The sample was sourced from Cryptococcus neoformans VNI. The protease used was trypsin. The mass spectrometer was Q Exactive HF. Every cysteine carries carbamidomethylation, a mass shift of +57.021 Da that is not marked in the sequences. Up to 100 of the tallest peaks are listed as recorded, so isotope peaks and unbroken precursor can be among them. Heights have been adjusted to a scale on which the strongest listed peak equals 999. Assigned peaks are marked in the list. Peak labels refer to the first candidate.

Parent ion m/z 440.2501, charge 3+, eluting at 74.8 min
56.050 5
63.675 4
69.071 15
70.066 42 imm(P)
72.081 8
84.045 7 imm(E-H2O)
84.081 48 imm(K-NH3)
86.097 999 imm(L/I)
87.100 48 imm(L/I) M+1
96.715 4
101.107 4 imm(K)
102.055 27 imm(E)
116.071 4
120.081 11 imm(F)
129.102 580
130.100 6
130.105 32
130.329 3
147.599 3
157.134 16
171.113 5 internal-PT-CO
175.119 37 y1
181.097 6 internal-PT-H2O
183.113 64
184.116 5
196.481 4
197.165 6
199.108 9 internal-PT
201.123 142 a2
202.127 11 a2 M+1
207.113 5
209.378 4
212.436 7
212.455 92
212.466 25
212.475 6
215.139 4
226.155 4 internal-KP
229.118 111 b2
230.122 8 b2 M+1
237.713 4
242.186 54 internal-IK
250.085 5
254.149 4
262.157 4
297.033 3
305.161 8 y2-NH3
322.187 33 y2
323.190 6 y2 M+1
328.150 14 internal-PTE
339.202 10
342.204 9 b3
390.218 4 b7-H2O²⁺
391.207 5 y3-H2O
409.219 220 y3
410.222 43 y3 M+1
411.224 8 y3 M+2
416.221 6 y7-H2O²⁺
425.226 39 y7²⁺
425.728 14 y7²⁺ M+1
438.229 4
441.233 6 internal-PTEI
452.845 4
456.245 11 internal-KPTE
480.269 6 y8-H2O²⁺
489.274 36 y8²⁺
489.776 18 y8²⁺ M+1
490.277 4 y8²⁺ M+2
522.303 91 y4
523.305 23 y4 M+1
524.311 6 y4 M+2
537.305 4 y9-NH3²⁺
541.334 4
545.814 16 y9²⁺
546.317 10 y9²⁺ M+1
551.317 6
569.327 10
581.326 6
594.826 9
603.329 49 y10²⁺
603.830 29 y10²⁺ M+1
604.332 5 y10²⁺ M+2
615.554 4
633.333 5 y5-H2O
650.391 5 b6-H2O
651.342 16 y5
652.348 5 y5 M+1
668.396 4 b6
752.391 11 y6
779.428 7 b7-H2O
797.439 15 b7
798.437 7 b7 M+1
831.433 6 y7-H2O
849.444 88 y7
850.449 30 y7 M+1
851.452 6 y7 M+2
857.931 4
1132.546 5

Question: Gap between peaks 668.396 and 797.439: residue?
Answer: Delta = 129.043; match: glutamate (E) (residue mass 129.043).

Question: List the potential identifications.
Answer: LDIKPTEISFR
Conf.: very high

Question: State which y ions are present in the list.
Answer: y1, y2, y3, y4, y5, y6, y7, y8, y9 and y10.